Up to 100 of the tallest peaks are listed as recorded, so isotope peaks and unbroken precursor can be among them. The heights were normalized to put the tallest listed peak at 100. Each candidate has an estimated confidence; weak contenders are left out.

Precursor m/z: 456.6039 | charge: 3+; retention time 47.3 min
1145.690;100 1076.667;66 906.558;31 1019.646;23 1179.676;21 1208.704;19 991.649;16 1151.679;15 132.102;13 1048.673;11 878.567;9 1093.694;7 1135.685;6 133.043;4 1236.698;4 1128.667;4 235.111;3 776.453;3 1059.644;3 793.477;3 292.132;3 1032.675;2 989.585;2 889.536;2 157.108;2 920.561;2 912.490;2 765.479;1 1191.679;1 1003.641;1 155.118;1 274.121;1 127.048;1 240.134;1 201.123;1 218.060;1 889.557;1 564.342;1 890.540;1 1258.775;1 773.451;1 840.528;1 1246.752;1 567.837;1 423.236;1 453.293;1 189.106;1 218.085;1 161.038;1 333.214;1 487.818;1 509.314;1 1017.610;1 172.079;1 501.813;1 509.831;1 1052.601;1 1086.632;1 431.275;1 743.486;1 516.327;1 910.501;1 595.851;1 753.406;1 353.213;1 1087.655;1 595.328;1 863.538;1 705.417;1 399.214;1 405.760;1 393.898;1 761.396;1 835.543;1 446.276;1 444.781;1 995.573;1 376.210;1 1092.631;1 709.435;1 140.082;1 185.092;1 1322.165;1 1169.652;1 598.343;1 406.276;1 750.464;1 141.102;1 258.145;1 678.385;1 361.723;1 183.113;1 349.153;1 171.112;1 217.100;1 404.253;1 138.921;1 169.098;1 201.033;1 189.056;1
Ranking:
* DHLLLLALM(ox)TVL | low
Precursor neutral mass: 1366.790 Da
Interpreted peaks:
- a11, 1208.70
- y1, 132.10
- b11, 1236.70
- b7, 776.45
- b8, 889.54
- b2^2, 127.05
- b4^2, 240.13
- b8 13C, 890.54
- b6^2, 353.21
- b6, 705.42

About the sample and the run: Sample from Homo sapiens. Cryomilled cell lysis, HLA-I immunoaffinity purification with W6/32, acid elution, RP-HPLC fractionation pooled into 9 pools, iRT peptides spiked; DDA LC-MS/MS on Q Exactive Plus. The sample: strain: C1R.B*07:02; material: B-lymphoblastoid cells; genotype: transfected with HLA-B*07:02; treatment: uninfected; extract: HLA class I peptides immunopurified with W6/32 antibody; fraction: pool 3. Digestion enzyme: none used.